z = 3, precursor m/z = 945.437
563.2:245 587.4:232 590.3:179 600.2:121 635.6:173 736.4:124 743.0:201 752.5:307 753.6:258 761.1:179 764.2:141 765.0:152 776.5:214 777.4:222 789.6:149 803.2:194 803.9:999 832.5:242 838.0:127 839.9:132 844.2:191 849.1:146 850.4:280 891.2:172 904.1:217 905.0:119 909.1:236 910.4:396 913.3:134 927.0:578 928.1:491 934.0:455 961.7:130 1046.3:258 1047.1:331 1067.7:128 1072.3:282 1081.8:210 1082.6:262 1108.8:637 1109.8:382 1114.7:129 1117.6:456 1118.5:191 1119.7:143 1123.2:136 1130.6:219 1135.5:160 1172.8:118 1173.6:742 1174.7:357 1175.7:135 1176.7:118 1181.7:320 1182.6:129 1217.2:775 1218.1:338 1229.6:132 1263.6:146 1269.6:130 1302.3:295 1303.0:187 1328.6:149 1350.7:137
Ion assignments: 590.3 = y6, 1135.5 = y11, 1350.7 = y13, 904.1 = y17(2+), 961.7 = y18(2+), 1046.3 = y20(2+), 1117.6 = y22(2+), 1181.7 = y23(2+), 1217.2 = y24(2+), 1302.3 = y26(2+), 913.3 = b10, 1328.6 = b13, 743.0 = b15(2+), 850.4 = b17(2+), 1123.2 = b22(2+), 934.0 = b19-H2O(2+)
Ranking:
#1 C[+57.0215]AGLAQAAGLDHYGVTNGQTC[+57.0215]VGGDVSR, probability 90%
Modified residues: carbamidomethylation on C1 and carbamidomethylation on C21
Calculated mass: 2833.2872 Da
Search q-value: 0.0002
Residues whose order the peaks leave open: C1-A2, G3-L4, G9-L10, H12-Y13, G14-V15, T16-N17, G18-V22, G23-R28

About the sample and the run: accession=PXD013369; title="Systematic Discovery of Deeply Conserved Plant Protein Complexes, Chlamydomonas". The sample was sourced from Chlamydomonas reinhardtii. Conditions of this sample: run type: fraction series; strain: UTEX 2337 (cell wall-less); material: whole cells; extract: nuclear extract (CelLytic PN kit); method: size exclusion fractionation (BioSep-SEC-s4000), Orbitrap Fusion; fraction: 14. Proteins were proteolysed with trypsin. Fragment tolerance: 0.5 m/z.